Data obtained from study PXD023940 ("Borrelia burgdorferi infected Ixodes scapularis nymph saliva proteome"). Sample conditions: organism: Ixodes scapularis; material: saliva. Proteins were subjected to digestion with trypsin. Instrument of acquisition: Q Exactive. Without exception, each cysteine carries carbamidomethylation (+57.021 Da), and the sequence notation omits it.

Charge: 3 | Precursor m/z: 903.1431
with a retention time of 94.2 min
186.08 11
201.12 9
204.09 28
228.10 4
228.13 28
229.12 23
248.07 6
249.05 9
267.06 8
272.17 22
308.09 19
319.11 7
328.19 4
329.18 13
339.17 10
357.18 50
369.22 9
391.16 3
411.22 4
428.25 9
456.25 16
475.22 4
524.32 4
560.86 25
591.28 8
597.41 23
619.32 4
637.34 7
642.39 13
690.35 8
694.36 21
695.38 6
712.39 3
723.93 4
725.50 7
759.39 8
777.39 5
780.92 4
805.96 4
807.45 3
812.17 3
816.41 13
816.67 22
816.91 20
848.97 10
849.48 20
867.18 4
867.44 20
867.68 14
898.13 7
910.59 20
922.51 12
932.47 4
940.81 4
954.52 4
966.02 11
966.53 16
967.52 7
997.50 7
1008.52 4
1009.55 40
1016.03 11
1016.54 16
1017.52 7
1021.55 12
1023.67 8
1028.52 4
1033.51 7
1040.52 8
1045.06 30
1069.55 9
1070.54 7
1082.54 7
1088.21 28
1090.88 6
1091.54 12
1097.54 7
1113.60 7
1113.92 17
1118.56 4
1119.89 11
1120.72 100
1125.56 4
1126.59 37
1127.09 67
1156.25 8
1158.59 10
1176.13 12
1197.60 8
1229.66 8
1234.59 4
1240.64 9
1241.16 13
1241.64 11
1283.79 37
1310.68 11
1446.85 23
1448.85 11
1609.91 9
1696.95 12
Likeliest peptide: GAVEVYASSFSYYYPIGQKPVILR
Confidence in the match: confident
Matched intensity: 53%
Matched peaks: int. VE-CO (201.12) | b3 (228.13) | int. VE (229.12) | int. VEV (328.19) | a4 (329.18) | b4-H2O (339.17) | b4 (357.18) | a5 (428.25) | b5 (456.25) | int. PIGQK (524.32) | y10++ (560.86) | y5 (597.41) | b6 (619.32) | y11++ (642.39) | b7 (690.35) | y12++ (723.93) | y6 (725.50) | b8 (777.39) | y14++ (848.97) | y8 (910.59) | y15++ (922.51) | y16++ (966.02) | y16++ M+1 (966.53) | y17++ (1009.55) | y9 (1023.67) | y18++ (1045.06) | y10 (1120.72) | y19++ (1126.59) | y19++ M+1 (1127.09) | y20++ (1176.13) | y21++ (1240.64) | y11 (1283.79) | y12 (1446.85) | y13 (1609.91) | y14 (1696.95)